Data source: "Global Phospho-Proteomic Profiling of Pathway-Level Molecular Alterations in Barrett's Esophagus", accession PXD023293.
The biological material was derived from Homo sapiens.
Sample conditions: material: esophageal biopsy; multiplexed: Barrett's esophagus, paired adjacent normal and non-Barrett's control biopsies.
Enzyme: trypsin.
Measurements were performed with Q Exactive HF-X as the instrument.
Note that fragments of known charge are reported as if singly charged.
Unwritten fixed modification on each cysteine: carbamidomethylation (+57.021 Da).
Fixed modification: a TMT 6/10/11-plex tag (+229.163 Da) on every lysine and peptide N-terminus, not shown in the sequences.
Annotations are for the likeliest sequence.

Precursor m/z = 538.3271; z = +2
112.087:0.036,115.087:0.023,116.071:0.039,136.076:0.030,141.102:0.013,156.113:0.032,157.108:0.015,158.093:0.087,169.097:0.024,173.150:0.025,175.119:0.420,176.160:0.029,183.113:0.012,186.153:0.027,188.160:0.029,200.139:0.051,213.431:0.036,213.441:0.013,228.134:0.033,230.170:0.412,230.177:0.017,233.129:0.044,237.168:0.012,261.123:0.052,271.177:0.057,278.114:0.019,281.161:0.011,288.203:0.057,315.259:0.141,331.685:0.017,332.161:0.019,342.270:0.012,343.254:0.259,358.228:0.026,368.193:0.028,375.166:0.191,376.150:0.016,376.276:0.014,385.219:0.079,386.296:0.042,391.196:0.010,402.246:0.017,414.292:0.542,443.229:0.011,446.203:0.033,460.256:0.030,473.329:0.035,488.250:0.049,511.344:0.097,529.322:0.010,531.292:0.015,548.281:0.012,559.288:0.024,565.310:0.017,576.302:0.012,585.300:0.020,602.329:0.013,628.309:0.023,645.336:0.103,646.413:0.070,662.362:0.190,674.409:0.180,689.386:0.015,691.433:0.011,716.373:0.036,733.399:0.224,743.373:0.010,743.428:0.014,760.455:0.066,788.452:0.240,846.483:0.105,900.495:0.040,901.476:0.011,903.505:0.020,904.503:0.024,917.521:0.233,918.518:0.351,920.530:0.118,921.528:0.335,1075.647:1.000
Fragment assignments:
mz,ion
175.119,y(1)+ +R
288.203,y(2)+ +I
402.246,y(3)+ +N
565.310,y(4)+ +Y
662.362,y(5)+ +P
331.685,y(5)++
733.399,y(6)+ +A
343.254,b(1)+ +L
414.292,b(2)+ +A
511.344,b(3)+ +P
674.409,b(4)+ +Y
788.452,b(5)+ +N
157.108,y(1)-H2O+
158.093,y(1)-NH3+
271.177,y(2)-NH3+
385.219,y(3)-NH3+
548.281,y(4)-NH3+
645.336,y(5)-NH3+
716.373,y(6)-NH3+
315.259,a(1)+
386.296,a(2)+
646.413,a(4)+
760.455,a(5)+
529.322,parent-H2O++
1075.647,parent+
141.102,AP-CO internal
169.097,AP internal
200.139,NI-CO internal
228.134,NI internal
233.129,PY-CO internal
261.123,PY internal
278.114,YN internal
332.161,APY internal
375.166,PYN internal
391.196,YNI internal
446.203,APYN internal
488.250,PYNI internal
112.087,imm R-NH3
136.076,imm Y
230.170,tag ion
Hits:
  LAPYNIR	0.99
Chemical formula: C47[13C]4H83N12[15N]O12 | Calculated monoisotopic mass: 1074.6389 Da | Precursor error: +0.7 ppm | Explained intensity: 73% | Bonds covered: 6 of 6 | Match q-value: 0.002 | Protein's organism: Homo sapiens | Residues the ladder does not order: none